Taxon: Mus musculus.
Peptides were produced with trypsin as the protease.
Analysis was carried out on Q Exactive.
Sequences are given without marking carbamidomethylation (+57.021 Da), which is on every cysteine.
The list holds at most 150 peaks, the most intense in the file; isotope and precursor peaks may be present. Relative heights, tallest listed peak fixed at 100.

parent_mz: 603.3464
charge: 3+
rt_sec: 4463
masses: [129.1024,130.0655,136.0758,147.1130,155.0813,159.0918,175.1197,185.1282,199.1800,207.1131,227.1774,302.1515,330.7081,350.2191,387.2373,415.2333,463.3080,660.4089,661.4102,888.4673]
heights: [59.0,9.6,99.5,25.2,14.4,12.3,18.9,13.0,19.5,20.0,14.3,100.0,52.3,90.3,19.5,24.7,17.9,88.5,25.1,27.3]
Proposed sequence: VLHIFYDLFPGFLVK (strong, 90%)
Elemental formula: C93H134N18O19
Precursor mass error: +5.6 ppm
Backbone bonds with an ion: 5 of 14
Protein: Proprotein convertase subtilisin/kexin type 9 (Pcsk9, Q80W65)
Taxon: Mus musculus
Observed mass: 1807.017 Da
Peak labels: y1 = 147.1130, y6 = 660.4089, y6^2 = 330.7081, b3 = 350.2191, b4 = 463.3080, b7 = 888.4673, y1-18 = 129.1024, int(PG) = 155.0813, int(FPG) = 302.1515, int(LFPG) = 415.2333, Y immonium = 136.0758, y6 isotope = 661.4102